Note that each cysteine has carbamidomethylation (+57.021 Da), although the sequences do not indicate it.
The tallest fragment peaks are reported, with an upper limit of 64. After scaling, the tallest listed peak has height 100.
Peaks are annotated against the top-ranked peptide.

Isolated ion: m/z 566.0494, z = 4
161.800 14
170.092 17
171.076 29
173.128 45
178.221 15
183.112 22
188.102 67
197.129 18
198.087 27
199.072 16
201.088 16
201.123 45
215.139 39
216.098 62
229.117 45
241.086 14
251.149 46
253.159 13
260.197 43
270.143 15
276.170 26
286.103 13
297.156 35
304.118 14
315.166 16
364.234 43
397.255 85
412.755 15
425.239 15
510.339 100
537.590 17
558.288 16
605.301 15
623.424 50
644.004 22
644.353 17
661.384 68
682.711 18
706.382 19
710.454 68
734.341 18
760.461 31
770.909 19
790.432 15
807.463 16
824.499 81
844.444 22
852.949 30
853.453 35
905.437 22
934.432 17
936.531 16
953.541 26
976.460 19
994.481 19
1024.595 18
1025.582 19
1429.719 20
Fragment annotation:
260.197	y2
397.255	y3
510.339	y4
623.424	y5
710.454	y6
824.499	y7
412.755	y7++
953.541	y8
1429.719	y12
852.949	y14++
216.098	b2
315.166	b3
770.909	y13-NH3++
844.444	y14-NH3++
198.087	b2-H2O
199.072	b2-NH3
297.156	b3-H2O
188.102	a2
173.128	internal TV-CO
183.112	internal TV-H2O
201.088	internal EA
201.123	internal TV
229.117	internal VE
251.149	internal LH
276.170	internal FK
364.234	internal LLH
853.453	y14++ isotope
Leading candidate: NTVEIFKFEEAENSLLHLK [secure, 99%]
Modifications: none; Mass error: -2.4 ppm; Bonds covered: 11 of 18; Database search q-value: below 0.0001; Protein's organism: Homo sapiens; Measured neutral mass: 2260.168 Da; Stretches of unproven order: N1-T2, E4-I5, F6-K7, F8-A11, L18-K19

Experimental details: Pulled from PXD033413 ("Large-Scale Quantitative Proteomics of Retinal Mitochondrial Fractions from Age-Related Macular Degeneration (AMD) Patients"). Sample from Homo sapiens. Sample conditions: material: retinal pigment epithelium, organelle-enriched fraction; clinical group: early AMD (Minnesota Grading System stage 2). Enzyme used for proteolysis: trypsin. The peptides were measured on Orbitrap Fusion Lumos.